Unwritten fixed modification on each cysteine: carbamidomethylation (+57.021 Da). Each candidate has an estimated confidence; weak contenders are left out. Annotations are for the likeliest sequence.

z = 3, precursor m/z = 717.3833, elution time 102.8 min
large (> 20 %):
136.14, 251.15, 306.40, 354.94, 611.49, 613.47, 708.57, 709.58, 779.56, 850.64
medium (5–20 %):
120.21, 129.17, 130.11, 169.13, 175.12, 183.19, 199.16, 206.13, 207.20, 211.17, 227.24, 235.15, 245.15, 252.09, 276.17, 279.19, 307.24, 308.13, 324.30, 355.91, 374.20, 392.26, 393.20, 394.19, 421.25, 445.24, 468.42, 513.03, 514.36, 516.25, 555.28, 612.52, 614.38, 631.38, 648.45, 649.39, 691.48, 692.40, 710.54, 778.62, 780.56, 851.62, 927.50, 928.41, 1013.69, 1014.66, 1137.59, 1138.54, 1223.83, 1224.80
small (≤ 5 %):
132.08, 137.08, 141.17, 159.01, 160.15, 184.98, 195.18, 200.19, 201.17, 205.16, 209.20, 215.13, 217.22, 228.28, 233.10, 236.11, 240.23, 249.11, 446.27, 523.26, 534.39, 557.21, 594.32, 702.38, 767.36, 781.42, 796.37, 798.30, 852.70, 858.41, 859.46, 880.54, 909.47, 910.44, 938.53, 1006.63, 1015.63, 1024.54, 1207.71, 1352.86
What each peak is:
ion	m/z
y1	175.12
y4	514.36
y5	611.49
y5^2	306.40
y6	708.57
y6^2	354.94
y7	779.56
y8	850.64
y9	1013.69
y11	1223.83
y12	1352.86
b2	279.19
b3	394.19
b4	523.26
b7	927.50
b8	1024.54
b9	1137.59
y6-NH3	691.48
b7-H2O	909.47
a2	251.15
Imm-F	120.21
Imm-Y	136.14
y6-NH3 iso1	692.40
y6 iso1	709.58
y7 iso1	780.56
y8 iso1	851.62
b7 iso1	928.41
y9 iso1	1014.66
b9 iso1	1138.54
Top hit: MFDEFKEPLYAAPPLLLR
Estimated confidence: 99%
Modified residues: none; Formula: C103H156N22O26S; Precursor mass error: -0.1 ppm; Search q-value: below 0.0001; Protein match: 3-hydroxybutyryl-CoA dehydrogenase FadB2 (fadB2, I7F734); Position in protein: 251-268; Organism: Mycolicibacterium smegmatis; Neutral mass: 2149.128 Da; Order not shown by the fragments: M1-F2, F5-K6

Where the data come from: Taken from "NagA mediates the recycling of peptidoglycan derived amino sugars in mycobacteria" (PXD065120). Organism(s): Mycolicibacterium smegmatis. Recorded for this sample: material: whole cells; medium: Middlebrook 7H9; time: mid-exponential phase (OD600 0.8); genotype: wild type. Proteins were digested with trypsin. Acquisition instrument: Orbitrap Fusion. Fragment masses are of low resolution, good to about 0.5 m/z.